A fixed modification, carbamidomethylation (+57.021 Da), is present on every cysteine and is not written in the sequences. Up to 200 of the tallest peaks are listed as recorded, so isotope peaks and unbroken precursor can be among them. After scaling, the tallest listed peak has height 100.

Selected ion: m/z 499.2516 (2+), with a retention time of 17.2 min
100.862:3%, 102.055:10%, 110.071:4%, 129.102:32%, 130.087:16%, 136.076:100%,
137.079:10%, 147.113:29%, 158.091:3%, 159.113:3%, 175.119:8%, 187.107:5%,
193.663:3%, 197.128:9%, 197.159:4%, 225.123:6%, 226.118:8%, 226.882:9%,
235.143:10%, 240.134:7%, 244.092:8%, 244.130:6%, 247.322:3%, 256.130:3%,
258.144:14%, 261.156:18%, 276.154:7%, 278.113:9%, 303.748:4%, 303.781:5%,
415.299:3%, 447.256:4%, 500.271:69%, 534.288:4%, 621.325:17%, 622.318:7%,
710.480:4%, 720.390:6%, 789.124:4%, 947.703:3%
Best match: GGYVSSSVNK
Assignment confidence: confident
Bonds covered: 6 of 9; Measured neutral mass: 996.489 Da
Peak labels:
- 129.10: y1-H2O
- 130.09: y1-NH3
- 136.08: imm Y
- 137.08: imm Y iso1
- 147.11: y1
- 159.11: internal VS-CO
- 187.11: internal VS
- 244.13: y2-NH3
- 261.16: y2
- 278.11: b3
- 447.26: y4
- 534.29: y5
- 621.33: y6
- 720.39: y7

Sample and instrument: The sample comes from Drosophila melanogaster. Sample conditions: extract: affinity pull-down. The peptides come from proteins digested with trypsin. Spectra from Q Exactive, fragmentation method HCD.